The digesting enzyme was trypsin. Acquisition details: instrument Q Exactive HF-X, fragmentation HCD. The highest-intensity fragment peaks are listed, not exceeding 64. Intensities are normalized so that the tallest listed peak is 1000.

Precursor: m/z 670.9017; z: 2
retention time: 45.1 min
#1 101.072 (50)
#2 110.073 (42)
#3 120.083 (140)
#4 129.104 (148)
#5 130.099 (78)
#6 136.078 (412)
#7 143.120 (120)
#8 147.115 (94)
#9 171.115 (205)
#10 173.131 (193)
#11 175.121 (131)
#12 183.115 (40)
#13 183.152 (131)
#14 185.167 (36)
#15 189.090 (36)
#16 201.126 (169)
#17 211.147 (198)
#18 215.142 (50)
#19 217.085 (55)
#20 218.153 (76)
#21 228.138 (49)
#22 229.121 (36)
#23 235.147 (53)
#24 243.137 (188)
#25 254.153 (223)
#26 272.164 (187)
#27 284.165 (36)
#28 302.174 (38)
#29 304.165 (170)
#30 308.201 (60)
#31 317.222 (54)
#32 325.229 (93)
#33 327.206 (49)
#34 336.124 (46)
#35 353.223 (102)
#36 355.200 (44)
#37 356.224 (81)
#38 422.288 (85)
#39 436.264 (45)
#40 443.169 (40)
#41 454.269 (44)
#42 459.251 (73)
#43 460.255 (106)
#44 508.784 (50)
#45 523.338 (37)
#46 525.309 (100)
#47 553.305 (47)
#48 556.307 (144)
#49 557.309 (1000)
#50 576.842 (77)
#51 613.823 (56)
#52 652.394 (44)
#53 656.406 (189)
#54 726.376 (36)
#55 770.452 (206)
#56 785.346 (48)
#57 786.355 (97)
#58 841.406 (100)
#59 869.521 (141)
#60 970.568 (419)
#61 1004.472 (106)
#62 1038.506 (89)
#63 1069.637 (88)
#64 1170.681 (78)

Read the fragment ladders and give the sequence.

Precursor neutral mass is 1339.789 Da (m/z 670.9017, charge state 2+).

y series (read from the C-terminus; start 19.018, water plus a proton):
y1 147.115: +128.097 = K
y2 218.153: +71.038 = A
y3 317.222: +99.069 = V
y(n) 656.406: +339.184 = residues not identified by this step
y(n) 770.452: +114.046 = N
y(n) 869.521: +99.069 = V
y(n) 970.568: +101.047 = T
y(n) 1069.637: +99.069 = V
y(n) 1170.681: +101.044 = T
Final y -> MH+: 170.12 = a gap that could be A + V, or G + L/I

We read the b series from the N-terminus, starting from a proton (1.007):
b2 171.115: +170.108 = a gap that could be A + V, or G + L/I
b3 272.164: +101.049 = T

That gives [170.108 Da]TVTVN[339.184 Da]VAK; these steps do not settle the rest.

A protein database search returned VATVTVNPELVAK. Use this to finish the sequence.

170.108: VA, 170.106 by calculation
339.184: PEL, 339.179 by calculation
The whole peptide comes to 1339.771 Da, against 1339.789 measured.

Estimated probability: 99%
Peak identities:
- y1-H2O+, 129.104
- a2+, 143.120
- y1+, 147.115
- b2+, 171.115
- y2-NH3+, 201.126
- y2+, 218.153
- b3-H2O+, 254.153
- b3+, 272.164
- TVT-H2O internal, 284.165
- TVT internal, 302.174
- y3+, 317.222
- b4-H2O+, 353.223
- b5-H2O+, 454.269
- y11-H2O++, 576.842
- y6+, 656.406
- y7+, 770.452
- y8+, 869.521
- y9+, 970.568
- y10+, 1069.637
- y11+, 1170.681